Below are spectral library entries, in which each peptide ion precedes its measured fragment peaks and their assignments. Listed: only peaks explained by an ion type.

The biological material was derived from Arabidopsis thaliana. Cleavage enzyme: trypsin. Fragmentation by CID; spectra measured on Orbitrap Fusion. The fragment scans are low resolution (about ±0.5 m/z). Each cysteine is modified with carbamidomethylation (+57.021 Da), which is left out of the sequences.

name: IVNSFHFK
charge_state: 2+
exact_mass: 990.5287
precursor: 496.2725
peakList:
  878.47: 7  # y7+
  780.37: 30  # y6+ isotope
  779.47: 100  # y6+
  698.44: 10  # b6+
  487.24: 60  # precursor-H2O++
  439.67: 25  # y7++
  327.38: 6  # b3+
  294.23: 8  # y2+
  213.17: 15  # b2+
  185.28: 15  # a2+
Conf.: good

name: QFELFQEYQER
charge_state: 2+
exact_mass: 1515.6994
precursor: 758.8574
peakList:
  1112.68: 12  # y8+
  1000.63: 6  # y7+ isotope
  999.49: 37  # y7+
  905.50: 13  # b7-NH3+
  853.34: 10  # y6+ isotope
  852.42: 32  # y6+
  749.89: 100  # precursor-H2O++
  725.31: 9  # y5+ isotope
  724.37: 15  # y5+
  665.40: 8  # b5+
  648.44: 20  # b5-NH3+
  647.44: 5  # b5-H2O+
  595.36: 15  # y4+
  501.14: 15  # b4-NH3+
  432.19: 5  # y3+
  405.20: 7  # b3+
  388.17: 7  # b3-NH3+
Conf.: firm